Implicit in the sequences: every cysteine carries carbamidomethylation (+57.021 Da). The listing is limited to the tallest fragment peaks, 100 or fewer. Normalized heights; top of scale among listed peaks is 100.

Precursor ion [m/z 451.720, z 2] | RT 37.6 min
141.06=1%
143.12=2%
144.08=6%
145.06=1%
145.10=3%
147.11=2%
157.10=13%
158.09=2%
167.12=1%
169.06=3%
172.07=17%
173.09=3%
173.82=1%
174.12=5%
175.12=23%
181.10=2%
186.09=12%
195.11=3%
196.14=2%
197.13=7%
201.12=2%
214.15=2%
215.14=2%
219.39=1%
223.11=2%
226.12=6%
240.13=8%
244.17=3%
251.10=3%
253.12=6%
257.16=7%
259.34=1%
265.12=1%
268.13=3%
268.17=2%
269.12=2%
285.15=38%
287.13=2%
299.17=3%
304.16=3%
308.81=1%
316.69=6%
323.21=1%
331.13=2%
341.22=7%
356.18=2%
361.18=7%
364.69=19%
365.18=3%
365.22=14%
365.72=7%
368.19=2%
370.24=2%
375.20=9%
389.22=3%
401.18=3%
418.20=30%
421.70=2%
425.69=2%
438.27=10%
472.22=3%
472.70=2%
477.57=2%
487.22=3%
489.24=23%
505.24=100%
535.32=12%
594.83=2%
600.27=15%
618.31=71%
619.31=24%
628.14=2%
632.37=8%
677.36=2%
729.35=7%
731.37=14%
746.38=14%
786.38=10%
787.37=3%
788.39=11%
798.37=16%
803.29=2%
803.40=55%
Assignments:
a2+ 144.08
y1-NH3+ 158.09
b2+ 172.07
y1+ 175.12
a3+ 257.16
b3-NH3+ 268.13
b3+ 285.15
y2-NH3+ 287.13
y2+ 304.16
y3+ 375.20
y4-NH3+ 472.22
y4+ 489.24
y5-H2O+ 600.27
y6+ 731.37
y7+ 788.39
Leading candidate: NGLENAER - 99%
PTMs: none; Formula: C35H59N13O15; Calculated monoisotopic mass: 901.4254 Da; Cleavages seen: 7 of 7; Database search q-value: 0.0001; From protein: histidine kinase (B9G79_09800, A0A1Z3NDC8); Protein positions: 389-396; Protein's organism: Bdellovibrio bacteriovorus; Measured neutral mass: 901.425 Da; Residues the ladder does not order: none
Further peaks fit a co-eluting peptide: VGQLSGGER [z=2] - b2+ 157.10, y3+ 361.18, y4+ 418.20, y5+ 505.24, y7+ 746.38, y8+ 803.40

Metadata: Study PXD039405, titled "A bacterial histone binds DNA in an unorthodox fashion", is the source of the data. Experimental condition: organism: Bdellovibrio bacteriovorus; material: cells; extract: whole cell extract; method: Q Exactive, HCD, 120 min gradient. The proteins were cleaved with trypsin. Peptides were fragmented with HCD.